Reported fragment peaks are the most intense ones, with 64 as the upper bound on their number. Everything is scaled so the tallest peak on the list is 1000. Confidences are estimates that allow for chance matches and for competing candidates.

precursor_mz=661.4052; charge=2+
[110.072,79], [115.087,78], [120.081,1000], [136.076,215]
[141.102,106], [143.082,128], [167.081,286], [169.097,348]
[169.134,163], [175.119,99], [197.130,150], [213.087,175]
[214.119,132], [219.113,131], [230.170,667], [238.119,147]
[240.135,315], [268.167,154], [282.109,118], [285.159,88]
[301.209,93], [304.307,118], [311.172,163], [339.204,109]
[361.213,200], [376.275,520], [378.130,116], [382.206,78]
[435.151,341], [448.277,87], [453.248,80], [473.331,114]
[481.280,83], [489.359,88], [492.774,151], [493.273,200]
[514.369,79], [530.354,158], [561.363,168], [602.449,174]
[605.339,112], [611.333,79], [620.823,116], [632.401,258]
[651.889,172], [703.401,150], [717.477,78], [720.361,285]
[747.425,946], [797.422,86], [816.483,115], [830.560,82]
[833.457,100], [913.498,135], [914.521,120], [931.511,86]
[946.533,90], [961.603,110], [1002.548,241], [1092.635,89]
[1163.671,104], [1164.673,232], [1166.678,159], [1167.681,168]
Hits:
1. [+229.1629]-MMLDLLK[+229.1629] [99%]
Chemical formula: C54[13C]8H110N10[15N]2O14S2; Theoretical neutral mass: 1320.7915 Da; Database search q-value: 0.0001; Protein match: Programmed cell death protein 4 (Pdcd4, Q9JID1); Species: Rattus norvegicus; Neutral mass: 1320.796 Da; Order taken from the database: none
Annotation:
230.170 whole tag
361.213 b1
376.275 y1
489.359 y2
602.449 y3
605.339 b3
717.477 y4
720.361 b4
830.560 y5
833.457 b5
946.533 b6
961.603 y6

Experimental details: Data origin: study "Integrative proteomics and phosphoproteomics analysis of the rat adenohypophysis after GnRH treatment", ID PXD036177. Source species: Rattus norvegicus. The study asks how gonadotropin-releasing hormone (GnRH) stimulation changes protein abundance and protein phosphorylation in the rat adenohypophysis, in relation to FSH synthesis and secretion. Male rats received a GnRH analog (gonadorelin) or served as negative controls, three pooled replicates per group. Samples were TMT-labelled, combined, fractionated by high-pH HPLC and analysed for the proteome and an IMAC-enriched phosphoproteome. Sample details: material: adenohypophysis; multiplexed conditions: negative control and GnRH (gonadorelin) treated. Digestion: trypsin. The peptide ions were fragmented by HCD; the mass spectrometer was Q Exactive HF.